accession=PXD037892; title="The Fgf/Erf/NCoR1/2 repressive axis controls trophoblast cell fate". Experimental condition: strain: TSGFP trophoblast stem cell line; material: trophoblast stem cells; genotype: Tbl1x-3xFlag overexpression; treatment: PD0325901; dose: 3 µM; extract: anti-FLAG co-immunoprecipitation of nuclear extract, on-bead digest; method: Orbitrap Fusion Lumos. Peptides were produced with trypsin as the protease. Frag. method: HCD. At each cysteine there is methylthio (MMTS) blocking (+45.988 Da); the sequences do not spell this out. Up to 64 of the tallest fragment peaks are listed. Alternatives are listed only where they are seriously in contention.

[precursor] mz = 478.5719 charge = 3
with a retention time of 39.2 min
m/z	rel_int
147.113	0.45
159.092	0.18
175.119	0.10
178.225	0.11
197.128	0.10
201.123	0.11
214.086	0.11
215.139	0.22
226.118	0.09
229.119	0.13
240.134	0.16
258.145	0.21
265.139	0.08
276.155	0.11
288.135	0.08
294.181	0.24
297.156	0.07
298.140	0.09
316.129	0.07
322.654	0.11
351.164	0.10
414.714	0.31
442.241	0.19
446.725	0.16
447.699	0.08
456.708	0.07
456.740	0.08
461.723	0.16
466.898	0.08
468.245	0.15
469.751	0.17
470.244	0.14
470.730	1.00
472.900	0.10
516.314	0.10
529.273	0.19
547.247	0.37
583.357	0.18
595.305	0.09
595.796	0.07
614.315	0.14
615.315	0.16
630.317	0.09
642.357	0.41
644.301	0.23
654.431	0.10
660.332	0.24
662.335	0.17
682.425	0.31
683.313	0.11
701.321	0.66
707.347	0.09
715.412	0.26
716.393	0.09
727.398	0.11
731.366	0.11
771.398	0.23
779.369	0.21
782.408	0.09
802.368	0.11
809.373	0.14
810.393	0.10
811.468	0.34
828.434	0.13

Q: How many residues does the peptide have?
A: It contains 13 residues.

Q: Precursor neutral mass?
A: (m/z − 1.00728) × 3 = 1432.694 Da.

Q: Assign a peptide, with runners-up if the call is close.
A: QKLDFTGN[Deamidated]STGHK
Estimated probability: 0.99

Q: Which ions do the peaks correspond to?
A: y1 = 147.113, b2-NH3 = 240.134, y5++ = 265.139, y6++ = 322.654, y7++ = 351.164, y4 = 442.241, b4-NH3 = 468.245, precursor-NH3+++ = 472.900, y5 = 529.273, b5-NH3 = 615.315, y6 = 644.301, y7-H2O = 683.313, y7 = 701.321, y8 = 802.368

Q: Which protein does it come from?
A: Proliferation marker protein Ki-67 (Mki67, E9PVX6), residues 1298 to 1310.

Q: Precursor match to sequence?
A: The m/z should be 478.5722 in theory, so the error is -0.5 ppm.

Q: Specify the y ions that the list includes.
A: y1, y4, y5, y6, y7 and y8.

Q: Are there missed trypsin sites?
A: 1, namely after K2.